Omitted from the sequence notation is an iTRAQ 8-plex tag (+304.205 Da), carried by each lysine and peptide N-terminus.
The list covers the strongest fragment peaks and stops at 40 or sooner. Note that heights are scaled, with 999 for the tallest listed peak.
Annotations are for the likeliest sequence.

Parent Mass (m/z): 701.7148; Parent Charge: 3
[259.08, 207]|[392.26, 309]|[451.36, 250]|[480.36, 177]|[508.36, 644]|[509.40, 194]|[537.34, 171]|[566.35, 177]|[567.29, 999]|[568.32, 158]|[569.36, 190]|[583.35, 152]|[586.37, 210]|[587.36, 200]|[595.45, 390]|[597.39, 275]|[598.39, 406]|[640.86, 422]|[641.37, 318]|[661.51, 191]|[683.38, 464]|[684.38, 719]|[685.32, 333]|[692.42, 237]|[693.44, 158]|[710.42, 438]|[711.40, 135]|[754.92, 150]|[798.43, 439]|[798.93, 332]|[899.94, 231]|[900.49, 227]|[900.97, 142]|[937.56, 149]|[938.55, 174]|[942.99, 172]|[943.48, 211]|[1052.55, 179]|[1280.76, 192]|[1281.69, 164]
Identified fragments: [(451.36, "y1"), (508.36, "y2"), (595.45, "y3"), (710.42, "y4"), (938.55, "y6"), (661.51, "b3"), (937.56, "b5"), (1052.55, "b6"), (583.35, "b7++"), (1280.76, "b8"), (754.92, "b10++"), (798.43, "b11++"), (692.42, "y4-H2O"), (509.40, "y2 isotope"), (711.40, "y4 isotope"), (1281.69, "b8 isotope")]
Match: QVEYLDLDLDSGK
Assignment confidence: almost certain
Mods: only the fixed ones
Formula: C79[13C]14H151N21[15N]2O31
Calculated mass: 2102.1357 Da
Precursor error: -6.2 ppm
Cleavages seen: 9 of 12
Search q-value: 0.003
From protein: GRB2-associated-binding protein 1 (Gab1, Q9QYY0)
Residues: 625-637

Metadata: Sampled organism(s): Mus musculus. Sample conditions: strain: Ht22; material: cells; extract: PI3K p85 immunoprecipitate; mixed channels: astrocyte conditioned media x3, cell-free media x3, blocking-peptide negative control. The digestion used trypsin. Fragment spectra were generated by CID and measured on Orbitrap Fusion. Fragment m/z values are accurate only to about 0.5.